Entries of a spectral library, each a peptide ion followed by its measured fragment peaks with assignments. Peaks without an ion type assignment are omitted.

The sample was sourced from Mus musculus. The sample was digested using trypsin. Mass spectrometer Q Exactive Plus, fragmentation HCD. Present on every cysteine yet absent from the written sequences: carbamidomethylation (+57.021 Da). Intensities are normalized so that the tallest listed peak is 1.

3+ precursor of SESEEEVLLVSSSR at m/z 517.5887
158.092/0.05 y1-NH3
175.119/0.39 y1
189.087/0.22 a2
217.081/0.24 b2
245.126/0.14 y2-NH3
346.124/0.10 int ESE
349.183/0.16 y3
358.162/0.05 int EEV
436.215/0.92 y4
475.167/0.13 int ESEE
535.283/1.00 y5
648.366/0.64 y6
673.229/0.16 b6-H2O
691.244/0.16 b6
761.451/0.28 y7
772.301/0.12 b7-H2O
790.313/0.16 b7
Reliability: 99%

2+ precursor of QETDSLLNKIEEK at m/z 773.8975
129.102/1.00 y1-H2O
130.086/0.30 y1-NH3
147.113/0.41 y1
230.113/0.45 a2
240.097/0.24 b2-H2O
258.109/0.28 b2
258.144/0.30 y2-H2O
276.155/0.21 y2
387.187/0.25 y3-H2O
760.424/0.31 y6
764.896/0.30 p-H2O²⁺
765.393/0.62 p-NH3²⁺
873.492/0.34 y7
1188.643/0.20 y10
1289.682/0.26 y11
Reliability: 90%

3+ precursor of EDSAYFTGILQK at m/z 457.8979
101.071/0.05 immonium Q
102.055/0.04 a1
120.081/1.00 immonium F
129.102/0.24 y1-H2O
130.086/0.11 y1-NH3
136.076/0.32 immonium Y
147.113/0.17 y1
207.112/0.25 int AY-CO
227.065/0.04 b2-H2O
235.107/0.05 int AY
242.150/0.06 int LQ
257.162/0.04 y2-H2O
258.145/0.09 y2-NH3
272.162/0.04 int TGI
275.171/0.04 y2
314.098/0.07 b3-H2O
385.133/0.06 b4-H2O
388.256/0.12 y3
403.146/0.03 b4
558.360/0.15 y5
659.412/0.09 y6
788.463/0.04 y7-H2O
Reliability: 99%

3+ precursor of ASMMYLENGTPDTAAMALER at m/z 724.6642
159.077/0.08 b2
175.118/0.38 y1
185.091/0.12 int PD-CO
213.086/0.25 int PD
215.139/0.09 int LE-CO
219.078/0.10 int SM
243.134/0.09 int LE
272.107/0.25 b3-H2O
287.134/0.04 y2-NH3
290.116/0.18 b3
296.123/0.16 int TPD-H2O
304.159/0.04 y2
314.134/0.18 int TPD
345.157/0.10 int AAMA
357.176/0.05 int LEN
417.246/0.21 y3
421.156/0.05 b4
488.283/0.37 y4
528.761/0.11 y10-H2O²⁺
537.765/0.11 y10²⁺
619.323/0.52 y5
690.359/0.81 y6
744.366/0.18 y7-NH3
761.394/0.42 y7
862.445/0.43 y8
959.463/0.05 y9-H2O
977.471/0.29 y9
1056.513/0.15 y10-H2O
1074.525/1.00 y10
Reliability: 99%

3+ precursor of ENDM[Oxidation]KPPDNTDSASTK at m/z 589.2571
129.103/1.00 y1-H2O
130.087/0.21 y1-NH3
147.113/0.30 y1
226.083/0.21 b2-H2O
248.160/0.08 y2
310.140/0.07 int PPD
335.191/0.12 y3
341.109/0.14 b3-H2O
403.188/0.05 y8-H2O²⁺
406.230/0.05 y4
493.263/0.25 y5
557.751/0.25 y11-H2O²⁺
566.760/0.28 y11²⁺
608.291/0.30 y6
630.798/0.06 y12²⁺
640.261/0.05 int PPDNTD
709.336/0.15 y7
805.372/0.07 y8-H2O
823.383/0.17 y8
938.418/0.05 y9
1035.462/0.07 y10
1132.516/0.34 y11
Reliability: 99%